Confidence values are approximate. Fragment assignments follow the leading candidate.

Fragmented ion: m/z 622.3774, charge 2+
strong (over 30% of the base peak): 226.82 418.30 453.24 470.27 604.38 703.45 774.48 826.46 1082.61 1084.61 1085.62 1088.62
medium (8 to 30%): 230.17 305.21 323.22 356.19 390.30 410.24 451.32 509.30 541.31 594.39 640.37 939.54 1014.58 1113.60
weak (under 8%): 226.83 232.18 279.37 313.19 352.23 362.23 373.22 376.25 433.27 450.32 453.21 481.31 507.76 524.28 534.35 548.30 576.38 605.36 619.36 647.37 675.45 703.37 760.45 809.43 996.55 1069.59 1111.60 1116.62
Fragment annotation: whole tag (305.21) | y3-NH3 (356.19) | y3 (373.22) | a1 (390.30) | b1 (418.30) | y4-NH3 (453.24) | y4 (470.27) | y5-NH3 (524.28) | y5 (541.31) | a2 (576.38) | b2 (604.38) | y6 (640.37) | a3 (675.45) | b3 (703.45) | b4 (774.48) | y7-NH3 (809.43) | y7 (826.46)
Possible sequences:
- [TMTpro]-LWVAPPTR | firm
Formula: C53[13C]7H95N13[15N]2O13
Mass error: -0.6 ppm
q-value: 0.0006
Neutral mass: 1242.740 Da
Order taken from the database: P6-R8

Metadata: Digestion of the proteins employed trypsin. For these measurements the instrument was Orbitrap Fusion Lumos.